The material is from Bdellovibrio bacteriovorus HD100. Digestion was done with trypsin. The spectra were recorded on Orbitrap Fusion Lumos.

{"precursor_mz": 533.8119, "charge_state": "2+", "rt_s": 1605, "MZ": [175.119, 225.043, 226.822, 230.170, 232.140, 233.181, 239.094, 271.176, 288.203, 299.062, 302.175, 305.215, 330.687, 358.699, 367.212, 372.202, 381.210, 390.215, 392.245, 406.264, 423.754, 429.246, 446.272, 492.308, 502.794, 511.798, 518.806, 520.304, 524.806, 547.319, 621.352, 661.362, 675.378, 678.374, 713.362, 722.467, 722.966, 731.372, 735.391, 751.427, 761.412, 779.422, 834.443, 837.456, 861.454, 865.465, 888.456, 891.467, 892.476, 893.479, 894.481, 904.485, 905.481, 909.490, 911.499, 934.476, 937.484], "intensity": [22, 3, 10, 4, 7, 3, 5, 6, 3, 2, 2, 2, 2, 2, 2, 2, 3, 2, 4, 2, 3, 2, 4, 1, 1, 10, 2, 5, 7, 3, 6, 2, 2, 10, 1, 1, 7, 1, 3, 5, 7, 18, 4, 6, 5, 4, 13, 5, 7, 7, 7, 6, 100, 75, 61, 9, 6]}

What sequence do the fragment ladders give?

The precursor sits at m/z 533.8119 with charge 2+, so the neutral mass is 1065.609 Da.

y ions read from the C-terminal end; the starting point is water plus a proton (19.018):
y1 175.119: +156.101 = R
y2 288.203: +113.084 = L/I
y4 446.272: +158.069 = tentatively A + S, or G + T, order unknown
y5 547.319: +101.047 = T
y6 675.378: +128.059 = Q
Subtract the last y ion from the whole peptide (MH+): 391.24 = S with the terminal +304.21

The b series is read from the N-terminus and starts from a proton (1.007):
b1 392.245: +391.238 = S with the terminal +304.21
b2 520.304: +128.059 = Q
b3 621.352: +101.048 = T
b4 678.374: +57.022 = G
b5 779.422: +101.048 = T
MH+ less water exceeds the last b ion by 269.18, corresponding to tentatively L/I + R, order unknown

Matched to [TMTpro]-SQTGTIR, 1065.610 Da calc. Note that the steps do not separate L from I.

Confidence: almost certain
Fragment ions:
mz,ion
175.119,y(1)
271.176,y(2)-17
288.203,y(2)
305.215,intact tag
392.245,b(1)
429.246,y(4)-17
446.272,y(4)
492.308,a(2)
520.304,b(2)
524.806,prec-18^2
547.319,y(5)
621.352,b(3)
675.378,y(6)
678.374,b(4)
751.427,a(5)
761.412,b(5)-18
779.422,b(5)